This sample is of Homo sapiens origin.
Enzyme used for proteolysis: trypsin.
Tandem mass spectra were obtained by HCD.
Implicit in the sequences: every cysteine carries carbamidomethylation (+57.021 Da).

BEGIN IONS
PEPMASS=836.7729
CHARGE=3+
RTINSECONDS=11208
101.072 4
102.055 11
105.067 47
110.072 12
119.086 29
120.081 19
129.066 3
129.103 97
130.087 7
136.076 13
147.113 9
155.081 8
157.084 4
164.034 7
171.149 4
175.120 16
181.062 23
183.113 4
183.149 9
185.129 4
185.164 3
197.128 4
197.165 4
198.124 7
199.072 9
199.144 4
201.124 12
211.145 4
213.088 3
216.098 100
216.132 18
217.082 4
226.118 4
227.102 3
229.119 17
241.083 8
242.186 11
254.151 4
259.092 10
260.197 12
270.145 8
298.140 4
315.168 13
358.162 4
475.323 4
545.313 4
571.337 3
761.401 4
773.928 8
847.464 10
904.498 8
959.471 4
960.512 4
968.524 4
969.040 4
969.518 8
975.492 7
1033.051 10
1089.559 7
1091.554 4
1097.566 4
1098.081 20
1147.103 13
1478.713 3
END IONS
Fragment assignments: y1+ +K at 147.113 | y2+ +L at 260.197 | y4+ +SK at 475.323 | y13++ at 773.928 | y14++ +F at 847.464 | y16++ +EL at 968.524 | y17++ +E at 1033.051 | y18++ +E at 1097.566 | y19++ +V at 1147.103 | b2+ +SQ at 216.098 | b3+ +V at 315.168 | y1-H2O+ at 129.103 | y1-NH3+ at 130.087 | y2-H2O+ at 242.186 | y8-NH3+ at 960.512 | b2-NH3+ at 199.072 | b3-NH3+ at 298.140 | internal VEE at 358.162 | immonium Q at 101.072 | immonium E at 102.055 | immonium F at 120.081
Interpretation: SQVEEELFSVRVQMEELSKLK, strong
Molecular formula: C109H182N28O37S | Calculated mass: 2507.2941 Da | Error: +1.1 ppm | Bond coverage: 9 of 20 | From protein: Plectin (PLEC, Q15149) | Residues: 2361-2381 | Organism: Homo sapiens | Neutral mass: 2507.297 Da | Residues whose order the peaks leave open: S1-Q2, E6-L7, S9-L17, S18-K19